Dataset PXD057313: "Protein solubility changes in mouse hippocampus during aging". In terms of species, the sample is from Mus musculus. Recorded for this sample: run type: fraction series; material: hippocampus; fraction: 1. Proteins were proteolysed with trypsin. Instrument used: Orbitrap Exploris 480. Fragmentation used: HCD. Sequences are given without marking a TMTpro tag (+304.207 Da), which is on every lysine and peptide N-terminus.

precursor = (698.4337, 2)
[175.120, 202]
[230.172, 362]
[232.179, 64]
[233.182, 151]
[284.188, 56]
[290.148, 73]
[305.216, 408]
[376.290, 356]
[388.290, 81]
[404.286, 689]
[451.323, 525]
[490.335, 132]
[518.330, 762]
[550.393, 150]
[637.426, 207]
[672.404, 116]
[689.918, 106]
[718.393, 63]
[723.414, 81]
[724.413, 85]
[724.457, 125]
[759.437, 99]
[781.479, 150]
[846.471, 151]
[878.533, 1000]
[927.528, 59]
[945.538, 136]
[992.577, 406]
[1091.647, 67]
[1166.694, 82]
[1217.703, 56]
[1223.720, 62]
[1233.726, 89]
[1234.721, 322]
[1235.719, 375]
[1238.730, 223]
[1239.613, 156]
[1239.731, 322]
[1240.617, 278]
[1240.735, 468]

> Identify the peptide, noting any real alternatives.
VNPGSSVK
Est. probability: 0.99
Close rivals: nothing close

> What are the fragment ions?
{"305.216": "whole tag", "376.290": "a1", "404.286": "b1", "451.323": "y1", "490.335": "a2", "518.330": "b2", "550.393": "y2", "637.426": "y3", "672.404": "b4", "689.918": "precursor-17^2", "724.457": "y4", "759.437": "b5", "781.479": "y5", "846.471": "b6", "878.533": "y6", "927.528": "b7-18", "945.538": "b7", "992.577": "y7"}

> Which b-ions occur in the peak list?
b1, b2, b4, b5, b6 and b7.

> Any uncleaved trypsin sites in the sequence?
Missed sites: 0.